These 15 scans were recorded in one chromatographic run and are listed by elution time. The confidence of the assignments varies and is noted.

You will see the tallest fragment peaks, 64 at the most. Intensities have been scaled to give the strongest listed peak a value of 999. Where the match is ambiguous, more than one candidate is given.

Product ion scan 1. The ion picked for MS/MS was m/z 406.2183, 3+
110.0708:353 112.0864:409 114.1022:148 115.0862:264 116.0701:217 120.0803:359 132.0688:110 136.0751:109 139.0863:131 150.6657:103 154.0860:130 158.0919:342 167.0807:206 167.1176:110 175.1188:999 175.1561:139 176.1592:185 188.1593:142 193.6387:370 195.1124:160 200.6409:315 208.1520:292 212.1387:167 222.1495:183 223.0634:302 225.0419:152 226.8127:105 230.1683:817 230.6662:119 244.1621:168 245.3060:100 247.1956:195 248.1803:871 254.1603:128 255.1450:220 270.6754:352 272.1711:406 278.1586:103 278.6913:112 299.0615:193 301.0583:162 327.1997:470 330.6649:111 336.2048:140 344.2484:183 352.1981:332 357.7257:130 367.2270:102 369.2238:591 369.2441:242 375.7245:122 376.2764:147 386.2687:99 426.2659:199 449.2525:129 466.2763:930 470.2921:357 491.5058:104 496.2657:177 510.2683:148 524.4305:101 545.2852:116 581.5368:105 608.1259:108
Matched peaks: 175.12 [y1 +R]; 272.17 [y2 +P]; 369.22 [y3 +P]; 466.28 [y4 +P]; 386.27 [b1 +[+229.1629]-R]; 193.64 [b1^2]; 244.16 [b2^2 +T]; 158.09 [y1-NH3]; 254.16 [y2-H2O]; 255.15 [y2-NH3]; 352.20 [y3-NH3]; 449.25 [y4-NH3]; 470.29 [b2-NH3]; 327.20 [b4-H3PO4^2]; 375.72 [b5-H3PO4^2]; 112.09 [immonium R-NH3]; 230.17 [whole tag]
Best candidate: [+229.1629]-RTPS[+79.9663]PPPR
Posterior probability: 98%
Runners-up: none found

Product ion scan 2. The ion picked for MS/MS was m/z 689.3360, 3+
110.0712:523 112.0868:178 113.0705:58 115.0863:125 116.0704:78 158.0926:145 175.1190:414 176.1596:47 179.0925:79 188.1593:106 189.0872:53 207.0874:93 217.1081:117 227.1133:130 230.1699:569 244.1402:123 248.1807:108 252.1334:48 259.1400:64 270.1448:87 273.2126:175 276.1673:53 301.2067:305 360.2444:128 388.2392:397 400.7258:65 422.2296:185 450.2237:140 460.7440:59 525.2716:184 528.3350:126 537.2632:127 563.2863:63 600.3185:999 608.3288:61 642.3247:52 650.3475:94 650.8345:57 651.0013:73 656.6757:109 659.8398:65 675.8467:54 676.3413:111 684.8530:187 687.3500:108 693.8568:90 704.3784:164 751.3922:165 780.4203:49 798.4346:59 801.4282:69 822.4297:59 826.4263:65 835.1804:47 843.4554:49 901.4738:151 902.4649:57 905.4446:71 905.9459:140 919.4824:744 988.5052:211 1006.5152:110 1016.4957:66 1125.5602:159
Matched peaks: 175.12 [y1 +R]; 276.17 [y2 +T]; 537.26 [y5 +SSS]; 650.35 [y6 +I]; 751.39 [y7 +T]; 822.43 [y8 +A]; 919.48 [y9 +P]; 301.21 [b1 +[+229.1629]-A]; 388.24 [b2 +S]; 600.32 [b4 +PD]; 687.35 [b5 +S]; 843.46 [b6 +R]; 422.23 [b6^2]; 158.09 [y1-NH3]; 259.14 [y2-NH3]; 217.11 [y4-NH3^2]; 901.47 [y9-H2O]; 902.46 [y9-NH3]; 988.51 [y10-H3PO4]; 1125.56 [y11-H3PO4]; 563.29 [y11-H3PO4^2]; 684.85 [y13-H3PO4^2]; 826.43 [b6-NH3]; 525.27 [b8-H3PO4^2]; 659.84 [b11-H3PO4^2]; 273.21 [a1]; 360.24 [a2]; 656.68 [precursor-H3PO4^3]; 189.09 [int ST]; 244.14 [int SR]; 252.13 [int PAT-H2O]; 270.14 [int PAT]; 110.07 [immonium H]; 112.09 [immonium R-NH3]; 230.17 [whole tag]
Best candidate: [+229.1629]-ASPDSRHS[+79.9663]PATISSSTR
Posterior probability: 99%
Runners-up: none found

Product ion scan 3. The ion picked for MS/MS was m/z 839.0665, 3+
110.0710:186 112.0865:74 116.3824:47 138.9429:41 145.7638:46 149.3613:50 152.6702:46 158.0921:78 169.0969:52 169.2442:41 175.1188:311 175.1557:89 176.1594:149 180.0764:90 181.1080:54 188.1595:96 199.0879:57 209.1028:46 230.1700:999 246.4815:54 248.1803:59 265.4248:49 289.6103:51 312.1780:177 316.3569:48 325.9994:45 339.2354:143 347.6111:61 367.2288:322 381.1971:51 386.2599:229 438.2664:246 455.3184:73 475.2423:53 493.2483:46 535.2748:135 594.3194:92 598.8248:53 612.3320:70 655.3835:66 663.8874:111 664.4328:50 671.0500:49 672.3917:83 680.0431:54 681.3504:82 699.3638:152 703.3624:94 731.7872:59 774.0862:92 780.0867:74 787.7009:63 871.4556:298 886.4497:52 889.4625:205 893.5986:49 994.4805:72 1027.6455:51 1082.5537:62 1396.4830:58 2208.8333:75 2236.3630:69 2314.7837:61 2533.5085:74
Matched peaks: 175.12 [y1 +R]; 312.18 [y2 +H]; 367.23 [b1 +[+229.1629]-H]; 438.27 [b2 +A]; 612.33 [b4 +SS]; 699.36 [b5 +S]; 158.09 [y1-NH3]; 381.20 [y3-H3PO4]; 535.27 [y5-H3PO4]; 703.36 [y7-H3PO4]; 871.46 [y9-H3PO4]; 594.32 [b4-H2O]; 681.35 [b5-H2O]; 994.48 [b8-H3PO4]; 339.24 [a1]; 110.07 [immonium H]; 112.09 [immonium R-NH3]; 230.17 [whole tag]
Best candidate: [+229.1629]-HASSSPES[+79.9663]PK[+229.1629]PAPAPGS[+79.9663]HR
Posterior probability: 95%
Runners-up: none found

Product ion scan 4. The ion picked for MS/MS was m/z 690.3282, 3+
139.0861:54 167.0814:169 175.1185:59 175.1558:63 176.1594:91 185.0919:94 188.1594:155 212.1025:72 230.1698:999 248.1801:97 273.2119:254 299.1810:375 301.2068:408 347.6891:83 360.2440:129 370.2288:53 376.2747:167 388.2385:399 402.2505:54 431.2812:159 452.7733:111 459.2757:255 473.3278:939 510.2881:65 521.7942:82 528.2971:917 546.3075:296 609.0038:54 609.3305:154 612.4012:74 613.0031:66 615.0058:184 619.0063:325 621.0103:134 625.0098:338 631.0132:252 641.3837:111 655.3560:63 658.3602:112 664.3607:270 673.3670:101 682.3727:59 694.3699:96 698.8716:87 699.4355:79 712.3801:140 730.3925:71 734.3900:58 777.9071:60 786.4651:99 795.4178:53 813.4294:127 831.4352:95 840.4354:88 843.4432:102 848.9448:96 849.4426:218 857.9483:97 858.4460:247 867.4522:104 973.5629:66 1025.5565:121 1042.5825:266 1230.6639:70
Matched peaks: 376.27 [y1 +K[+229.1629]]; 473.33 [y2 +P]; 402.25 [y5^2 +SSR]; 452.77 [y6^2 +T]; 301.21 [b1 +[+229.1629]-A]; 388.24 [b2 +S]; 459.28 [b3 +A]; 546.31 [b4 +S]; 730.39 [b6 +PS]; 831.44 [b7 +T]; 612.40 [y3-NH3]; 699.44 [y4-NH3]; 786.47 [y5-NH3]; 973.56 [y7-H3PO4]; 370.23 [b2-H2O]; 528.30 [b4-H2O]; 712.38 [b6-H2O]; 813.43 [b7-H2O]; 273.21 [a1]; 360.24 [a2]; 431.28 [a3]; 167.08 [int SP-H2O]; 185.09 [int SP]; 230.17 [whole tag]
Best candidate: [+229.1629]-ASASPSTS[+79.9663]S[+79.9663]TSSRPK[+229.1629]
Posterior probability: 80%
Runners-up: [+229.1629]-ASASPSTS[+79.9663]ST[+79.9663]SSRPK[+229.1629] (5%); none of these (15%)

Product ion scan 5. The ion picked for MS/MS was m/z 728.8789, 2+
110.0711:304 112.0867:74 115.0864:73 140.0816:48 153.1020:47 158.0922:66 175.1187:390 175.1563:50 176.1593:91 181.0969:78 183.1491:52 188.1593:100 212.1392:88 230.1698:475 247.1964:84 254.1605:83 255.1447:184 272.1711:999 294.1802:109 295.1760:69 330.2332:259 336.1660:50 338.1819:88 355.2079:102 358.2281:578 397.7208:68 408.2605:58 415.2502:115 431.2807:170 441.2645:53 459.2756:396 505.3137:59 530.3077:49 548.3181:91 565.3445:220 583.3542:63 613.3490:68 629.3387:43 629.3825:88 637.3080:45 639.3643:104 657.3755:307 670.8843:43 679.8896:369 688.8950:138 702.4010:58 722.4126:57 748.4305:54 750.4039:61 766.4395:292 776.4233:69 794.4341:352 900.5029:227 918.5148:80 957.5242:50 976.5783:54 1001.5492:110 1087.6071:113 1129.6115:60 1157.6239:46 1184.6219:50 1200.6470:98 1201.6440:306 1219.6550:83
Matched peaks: 175.12 [y1 +R]; 272.17 [y2 +P]; 358.23 [b1 +[+229.1629]-Q]; 459.28 [b2 +T]; 657.38 [b4 +PT]; 794.43 [b5 +H]; 397.72 [b5^2]; 158.09 [y1-NH3]; 254.16 [y2-H2O]; 255.14 [y2-NH3]; 355.21 [y3-H3PO4]; 565.34 [y5-H3PO4]; 702.40 [y6-H3PO4]; 900.50 [y8-H3PO4]; 1001.55 [y9-H3PO4]; 441.26 [b2-H2O]; 639.36 [b4-H2O]; 776.42 [b5-H2O]; 1087.61 [b8-H3PO4]; 330.23 [a1]; 431.28 [a2]; 629.38 [a4]; 766.44 [a5]; 679.89 [precursor-H3PO4^2]; 336.17 [int PTH]; 110.07 [immonium H]; 112.09 [immonium R-NH3]; 230.17 [whole tag]
Best candidate: [+229.1629]-QTPTHPLT[+79.9663]PR
Posterior probability: 99%
Runners-up: none found

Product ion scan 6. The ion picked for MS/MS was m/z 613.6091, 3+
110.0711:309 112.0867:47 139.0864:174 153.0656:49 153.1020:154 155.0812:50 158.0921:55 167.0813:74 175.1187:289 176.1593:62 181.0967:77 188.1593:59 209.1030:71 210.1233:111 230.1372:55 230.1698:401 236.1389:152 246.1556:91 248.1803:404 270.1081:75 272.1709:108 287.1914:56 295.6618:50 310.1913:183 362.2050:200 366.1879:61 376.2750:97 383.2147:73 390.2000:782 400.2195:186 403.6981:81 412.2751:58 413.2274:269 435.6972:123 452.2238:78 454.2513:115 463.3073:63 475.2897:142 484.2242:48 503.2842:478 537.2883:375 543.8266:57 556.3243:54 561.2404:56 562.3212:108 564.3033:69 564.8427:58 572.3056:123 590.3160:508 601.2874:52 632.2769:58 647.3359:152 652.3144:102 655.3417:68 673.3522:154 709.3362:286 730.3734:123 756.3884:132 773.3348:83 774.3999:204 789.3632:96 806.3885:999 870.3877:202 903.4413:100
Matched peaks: 175.12 [y1 +R]; 246.16 [y2 +A]; 383.21 [y3 +H]; 454.25 [y4 +A]; 601.29 [y5 +M[+15.9949]]; 773.33 [y7 +GD]; 870.39 [y8 +P]; 435.70 [y8^2]; 484.22 [y9^2 +P]; 390.20 [b1 +[+229.1629]-C[+57.0215]]; 503.28 [b2 +L]; 590.32 [b3 +S]; 158.09 [y1-NH3]; 366.19 [y3-NH3]; 537.29 [y5-CH4SO]; 652.31 [y6-CH4SO]; 709.34 [y7-CH4SO]; 806.39 [y8-CH4SO]; 403.70 [y8-CH4SO^2]; 903.44 [y9-CH4SO]; 452.22 [y9-CH4SO^2]; 572.31 [b3-H2O]; 673.35 [b4-H2O]; 774.40 [b5-H3PO4]; 362.21 [a1]; 475.29 [a2]; 562.32 [a3]; 155.08 [int PG]; 209.10 [int AH]; 270.11 [int PGD]; 110.07 [immonium H]; 112.09 [immonium R-NH3]; 230.17 [whole tag]
Best candidate: [+229.1629]-C[+57.0215]LSTT[+79.9663]PPGDM[+15.9949]AHAR
Posterior probability: 85%
Runners-up: [+229.1629]-C[+57.0215]LST[+79.9663]TPPGDM[+15.9949]AHAR (10%)

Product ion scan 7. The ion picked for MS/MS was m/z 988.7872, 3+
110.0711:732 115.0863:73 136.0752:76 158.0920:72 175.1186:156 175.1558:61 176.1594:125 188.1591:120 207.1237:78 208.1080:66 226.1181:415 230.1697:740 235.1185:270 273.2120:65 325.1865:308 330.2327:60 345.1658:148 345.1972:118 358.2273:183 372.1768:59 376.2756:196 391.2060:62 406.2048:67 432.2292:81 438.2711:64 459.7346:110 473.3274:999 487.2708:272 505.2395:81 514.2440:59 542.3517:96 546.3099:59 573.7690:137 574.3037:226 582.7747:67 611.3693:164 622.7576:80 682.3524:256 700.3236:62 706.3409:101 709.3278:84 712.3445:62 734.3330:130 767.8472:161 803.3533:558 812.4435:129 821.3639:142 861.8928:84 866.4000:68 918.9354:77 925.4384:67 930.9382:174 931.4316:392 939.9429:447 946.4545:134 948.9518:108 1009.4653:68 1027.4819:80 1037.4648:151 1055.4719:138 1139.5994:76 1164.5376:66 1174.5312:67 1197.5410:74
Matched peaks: 376.28 [y1 +K[+229.1629]]; 473.33 [y2 +P]; 358.23 [b1 +[+229.1629]-Q]; 487.27 [b2 +E]; 574.30 [b3 +S]; 734.33 [b4 +C[+57.0215]]; 821.36 [b5 +S]; 1055.47 [b7 +PH]; 709.33 [b10^2 +HPQ]; 542.35 [y3-H3PO4]; 803.35 [b5-H2O]; 1037.46 [b7-H2O]; 1174.53 [b8-H2O]; 700.32 [b10-H2O^2]; 330.23 [a1]; 546.31 [a3]; 706.34 [a4]; 1027.48 [a7]; 207.12 [int PH-CO]; 226.12 [int PQ]; 235.12 [int PH]; 325.19 [int PQV]; 372.18 [int PHH]; 438.27 [int PQVL]; 110.07 [immonium H]; 230.17 [whole tag]
Best candidate: [+229.1629]-QESC[+57.0215]SPHHPQVLAQQGS[+79.9663]GSS[+79.9663]PK[+229.1629]
Posterior probability: 45%
Runners-up: [+229.1629]-QESC[+57.0215]SPHHPQVLAQQGSGS[+79.9663]S[+79.9663]PK[+229.1629] (40%); none of these (15%)

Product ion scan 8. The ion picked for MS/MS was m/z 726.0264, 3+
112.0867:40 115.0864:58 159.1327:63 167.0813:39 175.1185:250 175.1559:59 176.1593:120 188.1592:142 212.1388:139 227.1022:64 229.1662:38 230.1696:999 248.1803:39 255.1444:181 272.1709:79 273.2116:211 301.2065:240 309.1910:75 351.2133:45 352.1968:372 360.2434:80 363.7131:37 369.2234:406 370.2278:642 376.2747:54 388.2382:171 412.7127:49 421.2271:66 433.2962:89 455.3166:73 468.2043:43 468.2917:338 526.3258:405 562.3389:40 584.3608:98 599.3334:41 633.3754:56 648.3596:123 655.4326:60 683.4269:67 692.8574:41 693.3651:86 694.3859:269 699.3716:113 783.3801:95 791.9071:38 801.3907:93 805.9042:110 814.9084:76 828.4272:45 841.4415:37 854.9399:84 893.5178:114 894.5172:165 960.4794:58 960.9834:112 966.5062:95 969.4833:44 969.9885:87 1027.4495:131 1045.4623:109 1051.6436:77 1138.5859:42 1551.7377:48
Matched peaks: 175.12 [y1 +R]; 272.17 [y2 +P]; 369.22 [y3 +P]; 468.29 [y4 +V]; 694.39 [y6 +PE]; 1051.64 [y7 +K[+229.1629]]; 526.33 [y7^2]; 648.36 [y9^2 +ED]; 301.21 [b1 +[+229.1629]-A]; 388.24 [b2 +S]; 599.33 [b4 +PN]; 255.14 [y2-NH3]; 351.21 [y3-H2O]; 352.20 [y3-NH3]; 370.23 [b2-H2O]; 783.38 [b6-H3PO4]; 1027.45 [b8-H3PO4]; 692.86 [b9-H3PO4^2]; 805.90 [b11-H3PO4^2]; 273.21 [a1]; 360.24 [a2]; 693.37 [precursor-H3PO4^3]; 227.10 [int PE]; 455.32 [int K[+229.1629]P]; 584.36 [int K[+229.1629]PE]; 683.43 [int K[+229.1629]PEV]; 112.09 [immonium R-NH3]; 230.17 [whole tag]
Best candidate: [+229.1629]-ASPNS[+79.9663]DEDK[+229.1629]PEVPPR
Posterior probability: 55%
Runners-up: [+229.1629]-AS[+79.9663]PNSDEDK[+229.1629]PEVPPR (40%)

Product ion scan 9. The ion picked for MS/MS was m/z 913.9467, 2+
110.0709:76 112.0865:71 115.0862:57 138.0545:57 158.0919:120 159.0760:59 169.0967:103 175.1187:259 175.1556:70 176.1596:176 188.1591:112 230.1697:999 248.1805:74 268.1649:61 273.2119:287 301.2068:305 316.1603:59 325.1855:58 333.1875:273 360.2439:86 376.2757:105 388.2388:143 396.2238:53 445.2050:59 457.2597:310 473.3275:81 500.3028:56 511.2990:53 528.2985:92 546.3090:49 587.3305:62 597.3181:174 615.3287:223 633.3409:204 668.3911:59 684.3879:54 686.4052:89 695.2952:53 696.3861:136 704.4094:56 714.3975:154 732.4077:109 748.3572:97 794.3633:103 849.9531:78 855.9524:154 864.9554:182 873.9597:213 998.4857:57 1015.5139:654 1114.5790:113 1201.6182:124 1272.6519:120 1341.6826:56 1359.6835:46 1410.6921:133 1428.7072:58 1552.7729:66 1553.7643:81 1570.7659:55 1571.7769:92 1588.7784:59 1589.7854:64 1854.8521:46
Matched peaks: 175.12 [y1 +R]; 333.19 [y3 +GT]; 748.36 [y8]; 1015.51 [y11 +PAV]; 1114.58 [y12 +V]; 1201.62 [y13 +S]; 1272.65 [y14 +A]; 301.21 [b1 +[+229.1629]-A]; 388.24 [b2 +S]; 158.09 [y1-NH3]; 316.16 [y3-NH3]; 445.21 [y4-NH3]; 998.49 [y11-NH3]; 1341.68 [y15-H3PO4]; 1428.71 [y16-H3PO4]; 457.26 [b3-H3PO4]; 528.30 [b4-H3PO4]; 615.33 [b5-H3PO4]; 695.30 [b5-H2O]; 714.40 [b6-H3PO4]; 794.36 [b6-H2O]; 273.21 [a1]; 360.24 [a2]; 864.96 [precursor-H3PO4^2]; 159.08 [int AS]; 169.10 [int PA]; 268.16 [int VPA]; 325.19 [int PAVG]; 396.22 [int PAVGA]; 112.09 [immonium R-NH3]; 230.17 [whole tag]
Best candidate: [+229.1629]-ASS[+79.9663]ASVPAVGASAEGTR
Posterior probability: 95%
Runners-up: none found

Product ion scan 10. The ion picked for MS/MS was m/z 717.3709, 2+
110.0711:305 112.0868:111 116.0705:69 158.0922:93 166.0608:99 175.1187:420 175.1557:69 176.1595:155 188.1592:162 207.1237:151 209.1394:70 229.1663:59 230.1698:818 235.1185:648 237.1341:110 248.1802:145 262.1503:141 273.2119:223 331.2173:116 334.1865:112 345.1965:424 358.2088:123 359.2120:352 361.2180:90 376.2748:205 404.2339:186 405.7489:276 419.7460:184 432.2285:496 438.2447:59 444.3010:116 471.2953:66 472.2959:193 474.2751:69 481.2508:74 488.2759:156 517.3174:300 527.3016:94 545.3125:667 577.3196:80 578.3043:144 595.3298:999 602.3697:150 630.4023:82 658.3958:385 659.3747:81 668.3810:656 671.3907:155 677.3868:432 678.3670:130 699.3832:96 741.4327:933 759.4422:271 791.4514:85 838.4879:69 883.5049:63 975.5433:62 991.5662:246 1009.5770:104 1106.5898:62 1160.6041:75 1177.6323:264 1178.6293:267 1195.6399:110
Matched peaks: 175.12 [y1 +R]; 262.15 [y2 +S]; 361.22 [y3 +V]; 595.33 [y5 +PH]; 345.20 [b1 +[+229.1629]-D]; 432.23 [b2 +S]; 545.31 [b3 +L]; 658.40 [b4 +I]; 158.09 [y1-NH3]; 481.25 [y4-NH3]; 577.32 [y5-H2O]; 578.30 [y5-NH3]; 678.37 [y6-H3PO4]; 791.45 [y7-H3PO4]; 991.57 [y9-H3PO4]; 527.30 [b3-H2O]; 741.43 [b5-H3PO4]; 838.49 [b6-H3PO4]; 975.54 [b7-H3PO4]; 488.28 [b7-H3PO4^2]; 404.23 [a2]; 517.32 [a3]; 630.40 [a4]; 668.38 [precursor-H3PO4^2]; 207.12 [int PH-CO]; 209.14 [int HV-CO]; 235.12 [int PH]; 237.13 [int HV]; 334.19 [int PHV]; 110.07 [immonium H]; 112.09 [immonium R-NH3]; 230.17 [whole tag]
Best candidate: [+229.1629]-DSLIT[+79.9663]PHVSR
Posterior probability: 99%
Runners-up: none found

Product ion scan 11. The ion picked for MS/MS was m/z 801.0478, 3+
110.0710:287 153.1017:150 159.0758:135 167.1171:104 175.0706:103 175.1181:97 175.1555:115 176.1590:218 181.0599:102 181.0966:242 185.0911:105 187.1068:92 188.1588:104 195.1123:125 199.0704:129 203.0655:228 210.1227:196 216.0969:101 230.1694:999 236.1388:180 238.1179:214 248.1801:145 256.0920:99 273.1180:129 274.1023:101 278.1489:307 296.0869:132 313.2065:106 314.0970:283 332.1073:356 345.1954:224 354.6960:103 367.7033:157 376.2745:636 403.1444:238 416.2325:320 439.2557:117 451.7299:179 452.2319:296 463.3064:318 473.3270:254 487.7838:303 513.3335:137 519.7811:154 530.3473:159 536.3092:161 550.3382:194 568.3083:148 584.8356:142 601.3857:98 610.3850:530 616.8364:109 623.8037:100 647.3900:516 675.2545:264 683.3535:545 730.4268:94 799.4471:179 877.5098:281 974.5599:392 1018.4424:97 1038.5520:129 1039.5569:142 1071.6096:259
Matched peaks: 376.27 [y1 +K[+229.1629]]; 513.33 [y2 +H]; 610.39 [y3 +P]; 1038.55 [y7]; 519.78 [y7^2]; 568.31 [y8^2 +P]; 616.84 [y9^2 +P]; 332.11 [b3 +[+42.0106]-SSD]; 403.14 [b4 +A]; 675.25 [b7 +SQG]; 877.51 [y6-CH4SO]; 974.56 [y7-CH4SO]; 487.78 [y7-CH4SO^2]; 1071.61 [y8-CH4SO]; 536.31 [y8-CH4SO^2]; 584.84 [y9-CH4SO^2]; 199.07 [b2-H2O]; 314.10 [b3-H2O]; 256.09 [int SDA-H2O]; 273.12 [int SQG]; 274.10 [int SDA]; 110.07 [immonium H]; 230.17 [whole tag]; 1039.56 [y7 iso1]
Best candidate: [+42.0106]-SSDASQGVITT[+79.9663]PPPPSM[+15.9949]PHK[+229.1629]
Posterior probability: 70%
Runners-up: [+42.0106]-SSDASQGVIT[+79.9663]TPPPPSM[+15.9949]PHK[+229.1629] (15%)

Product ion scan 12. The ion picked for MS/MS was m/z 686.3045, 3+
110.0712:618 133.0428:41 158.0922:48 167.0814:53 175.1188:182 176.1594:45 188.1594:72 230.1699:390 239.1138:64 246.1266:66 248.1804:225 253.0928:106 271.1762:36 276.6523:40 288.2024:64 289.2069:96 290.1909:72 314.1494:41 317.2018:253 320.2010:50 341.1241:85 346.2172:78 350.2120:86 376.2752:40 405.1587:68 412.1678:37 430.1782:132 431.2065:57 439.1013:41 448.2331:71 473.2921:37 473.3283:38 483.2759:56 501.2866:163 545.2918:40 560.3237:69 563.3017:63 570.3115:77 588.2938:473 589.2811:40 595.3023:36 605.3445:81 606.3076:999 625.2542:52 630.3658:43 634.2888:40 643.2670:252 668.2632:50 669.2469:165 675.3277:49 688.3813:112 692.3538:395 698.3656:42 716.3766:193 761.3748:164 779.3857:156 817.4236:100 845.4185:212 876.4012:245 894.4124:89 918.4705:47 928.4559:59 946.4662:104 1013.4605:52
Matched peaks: 175.12 [y1 +R]; 288.20 [y2 +L]; 448.23 [y3 +C[+57.0215]]; 595.30 [y4 +F]; 692.35 [y5 +P]; 430.18 [y6^2 +S[+79.9663]]; 317.20 [b1 +[+229.1629]-S]; 501.29 [b3 +PS]; 716.38 [b5 +SQ]; 845.42 [b6 +E]; 946.47 [b7 +T]; 158.09 [y1-NH3]; 271.18 [y2-NH3]; 431.21 [y3-NH3]; 675.33 [y5-NH3]; 761.37 [y6-H3PO4]; 876.40 [y7-H3PO4]; 1013.46 [y8-H3PO4]; 483.28 [b3-H2O]; 570.31 [b4-H2O]; 698.37 [b5-H2O]; 928.46 [b7-H2O]; 634.29 [b10-H3PO4^2]; 289.21 [a1]; 473.29 [a3]; 688.38 [a5]; 817.42 [a6]; 918.47 [a7]; 239.11 [int TH]; 253.09 [int HD]; 405.16 [int PFC[+57.0215]]; 110.07 [immonium H]; 133.04 [immonium C(cam)]; 230.17 [whole tag]
Best candidate: [+229.1629]-SPSSQETHDS[+79.9663]PFC[+57.0215]LR
Posterior probability: 95%
Runners-up: none found

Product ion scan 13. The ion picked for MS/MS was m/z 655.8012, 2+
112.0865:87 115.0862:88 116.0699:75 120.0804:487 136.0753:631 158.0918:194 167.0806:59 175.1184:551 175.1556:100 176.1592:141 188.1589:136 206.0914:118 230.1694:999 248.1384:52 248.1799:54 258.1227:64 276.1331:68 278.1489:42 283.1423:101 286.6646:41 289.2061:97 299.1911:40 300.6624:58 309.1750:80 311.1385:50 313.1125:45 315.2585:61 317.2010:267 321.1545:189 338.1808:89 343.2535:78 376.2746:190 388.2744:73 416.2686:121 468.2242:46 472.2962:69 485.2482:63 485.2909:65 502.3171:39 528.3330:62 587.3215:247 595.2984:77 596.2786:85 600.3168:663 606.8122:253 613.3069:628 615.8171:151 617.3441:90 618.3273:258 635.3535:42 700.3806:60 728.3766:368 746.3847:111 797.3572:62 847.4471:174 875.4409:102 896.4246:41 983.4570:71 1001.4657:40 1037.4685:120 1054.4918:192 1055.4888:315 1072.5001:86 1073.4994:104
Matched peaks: 175.12 [y1 +R]; 338.18 [y2 +Y]; 485.25 [y3 +F]; 613.31 [y4 +Q]; 317.20 [b1 +[+229.1629]-S]; 416.27 [b2 +V]; 158.09 [y1-NH3]; 321.15 [y2-NH3]; 468.22 [y3-NH3]; 595.30 [y4-H2O]; 596.28 [y4-NH3]; 797.36 [y6-H3PO4]; 896.42 [y7-H3PO4]; 485.29 [b3-H3PO4]; 600.32 [b4-H3PO4]; 728.38 [b5-H3PO4]; 875.44 [b6-H3PO4]; 289.21 [a1]; 388.27 [a2]; 606.81 [precursor-H3PO4^2]; 248.14 [int QF-CO]; 276.13 [int QF]; 283.14 [int FY-CO]; 311.14 [int FY]; 112.09 [immonium R-NH3]; 120.08 [immonium F]; 136.08 [immonium Y]; 230.17 [whole tag]
Best candidate: [+229.1629]-SVS[+79.9663]DQFYR
Posterior probability: 99%
Runners-up: none found

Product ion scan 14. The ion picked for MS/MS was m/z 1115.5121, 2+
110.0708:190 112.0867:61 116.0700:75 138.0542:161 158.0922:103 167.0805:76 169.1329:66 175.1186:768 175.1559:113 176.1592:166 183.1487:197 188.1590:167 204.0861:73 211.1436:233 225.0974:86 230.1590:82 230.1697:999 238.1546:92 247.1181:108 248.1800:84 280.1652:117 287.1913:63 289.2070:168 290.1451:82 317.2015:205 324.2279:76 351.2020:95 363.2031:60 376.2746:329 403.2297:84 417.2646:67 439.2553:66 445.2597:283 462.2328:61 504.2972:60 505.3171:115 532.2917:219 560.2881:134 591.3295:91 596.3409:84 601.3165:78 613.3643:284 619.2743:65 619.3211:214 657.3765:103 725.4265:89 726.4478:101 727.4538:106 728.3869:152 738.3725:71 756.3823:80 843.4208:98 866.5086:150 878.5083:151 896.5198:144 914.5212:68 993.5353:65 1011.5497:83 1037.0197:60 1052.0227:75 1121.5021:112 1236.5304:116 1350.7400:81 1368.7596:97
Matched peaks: 175.12 [y1 +R]; 290.15 [y2 +D]; 403.23 [y3 +I]; 613.36 [y5 +PL]; 726.45 [y6 +L]; 317.20 [b1 +[+229.1629]-S]; 445.26 [b2 +Q]; 532.29 [b3 +S]; 619.32 [b4 +S]; 756.38 [b5 +H]; 843.42 [b6 +S]; 1121.50 [b8 +YD]; 1236.53 [b9 +D]; 158.09 [y1-NH3]; 596.34 [y5-NH3]; 896.52 [y8-H3PO4]; 1011.55 [y9-H3PO4]; 601.32 [b4-H2O]; 738.37 [b5-H2O]; 289.21 [a1]; 417.26 [a2]; 504.30 [a3]; 591.33 [a4]; 728.39 [a5]; 183.15 [int LP-CO]; 211.14 [int LP]; 225.10 [int SH]; 324.23 [int LPL]; 439.26 [int PLID]; 110.07 [immonium H]; 112.09 [immonium R-NH3]; 230.17 [whole tag]
Best candidate: [+229.1629]-SQSSHSYDDS[+79.9663]TLPLIDR
Posterior probability: 60%
Runners-up: [+229.1629]-SQSSHSYDDST[+79.9663]LPLIDR (35%)

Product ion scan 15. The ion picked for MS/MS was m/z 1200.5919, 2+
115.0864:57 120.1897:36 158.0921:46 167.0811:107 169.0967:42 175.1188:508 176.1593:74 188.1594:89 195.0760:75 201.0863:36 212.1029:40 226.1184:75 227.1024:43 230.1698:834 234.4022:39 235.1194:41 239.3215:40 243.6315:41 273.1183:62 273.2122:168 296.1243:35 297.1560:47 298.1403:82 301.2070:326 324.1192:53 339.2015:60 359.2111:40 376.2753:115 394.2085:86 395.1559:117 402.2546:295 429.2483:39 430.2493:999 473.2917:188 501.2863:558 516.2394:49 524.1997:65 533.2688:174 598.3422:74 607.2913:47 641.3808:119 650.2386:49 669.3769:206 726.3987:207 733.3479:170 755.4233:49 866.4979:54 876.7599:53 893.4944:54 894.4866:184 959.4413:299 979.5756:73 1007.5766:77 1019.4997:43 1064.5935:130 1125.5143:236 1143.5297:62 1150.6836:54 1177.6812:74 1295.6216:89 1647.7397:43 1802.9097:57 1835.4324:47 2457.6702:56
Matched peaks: 175.12 [y1 +R]; 533.27 [y5]; 733.35 [y7 +AE]; 959.44 [y9 +PE]; 301.21 [b1 +[+229.1629]-A]; 430.25 [b2 +E]; 501.29 [b3 +A]; 598.34 [b4 +P]; 669.38 [b5 +A]; 726.40 [b6 +G]; 894.49 [b8 +PA]; 1007.58 [b9 +L]; 1064.59 [b10 +G]; 1177.68 [b11 +L]; 158.09 [y1-NH3]; 273.12 [y2-NH3]; 516.24 [y5-NH3]; 1125.51 [y11-H3PO4]; 1295.62 [y13-H3PO4]; 273.21 [a1]; 402.25 [a2]; 473.29 [a3]; 641.38 [a5]; 866.50 [a8]; 979.58 [a9]; 169.10 [int AP]; 201.09 [int EA]; 226.12 [int PAG]; 227.10 [int PE]; 297.16 [int APAG]; 298.14 [int EAP]; 339.20 [int GPAL]; 394.21 [int PAGPA]; 230.17 [whole tag]
Best candidate: [+229.1629]-AEAPAGPALGLPS[+79.9663]PEAESGVDR
Posterior probability: 99%
Runners-up: none found

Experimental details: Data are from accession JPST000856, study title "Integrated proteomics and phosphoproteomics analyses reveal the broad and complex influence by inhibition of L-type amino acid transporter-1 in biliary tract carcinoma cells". This sample is of Homo sapiens origin. Sample details: strain: KKU-100; material: biliary tract cancer cells; extract: IMAC phosphopeptide enrichment. Proteins were cut into peptides with trypsin. MS instrument: Q Exactive.